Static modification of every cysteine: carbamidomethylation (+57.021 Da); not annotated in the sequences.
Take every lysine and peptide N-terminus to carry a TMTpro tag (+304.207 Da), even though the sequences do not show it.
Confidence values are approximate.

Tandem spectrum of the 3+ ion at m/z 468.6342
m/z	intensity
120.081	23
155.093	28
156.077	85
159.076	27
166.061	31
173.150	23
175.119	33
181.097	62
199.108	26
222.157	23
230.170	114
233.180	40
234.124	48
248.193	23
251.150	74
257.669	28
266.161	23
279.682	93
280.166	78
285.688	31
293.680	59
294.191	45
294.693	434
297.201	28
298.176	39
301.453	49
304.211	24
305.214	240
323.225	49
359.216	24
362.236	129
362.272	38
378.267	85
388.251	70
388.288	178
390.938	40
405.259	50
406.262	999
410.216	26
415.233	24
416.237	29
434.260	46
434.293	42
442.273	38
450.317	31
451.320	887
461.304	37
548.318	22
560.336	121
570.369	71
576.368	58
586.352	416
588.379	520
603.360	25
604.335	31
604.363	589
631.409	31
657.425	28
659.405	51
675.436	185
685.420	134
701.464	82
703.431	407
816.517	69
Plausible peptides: {"TPTVIHK": 0.90}
Modified residues: only the fixed ones
Formula: C52[13C]14H112N12[15N]4O16
Monoisotopic mass: 1402.8793 Da
Precursor mass error: +1.0 ppm
Share of listed intensity explained: 74%
Backbone bonds with an ion: 5 of 6
Protein match: GTP-binding protein 4 (Gtpbp4, Q99ME9)
Residues whose order the peaks leave open: P2-T3
Ions assigned: internal PT-18 at 181.097; internal PT at 199.108; internal IH at 251.150; internal PTV-18 at 280.166; y2(2+) at 294.693; internal PTV at 298.176; cleaved tag at 305.214; a1 at 378.267; b1 at 406.262; y1-17 at 434.293; y1 at 451.320; internal PTVIH at 548.318; y2-18 at 570.369; a3 at 576.368; b3-18 at 586.352; y2 at 588.379; b3 at 604.363; a4 at 675.436; b4-18 at 685.420; y3 at 701.464; b4 at 703.431; b5 at 816.517

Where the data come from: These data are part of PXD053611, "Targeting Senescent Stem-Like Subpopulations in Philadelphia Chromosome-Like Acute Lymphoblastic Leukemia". The sample under study is from Mus musculus. Sample conditions: run type: fraction series; material: leukemia cells from xenograft; health: CRLF2-rearranged Ph-like B-cell acute lymphoblastic leukemia; treatment: ruxolitinib in vivo; extract: TiO2 phosphopeptide enrichment; mixed channels: ruxolitinib 0, 3, 7, 28, 56 days in two xenograft models; fraction: 18. Cleavage enzyme: trypsin. The measurements used Q Exactive HF as the mass spectrometer and HCD for fragmentation.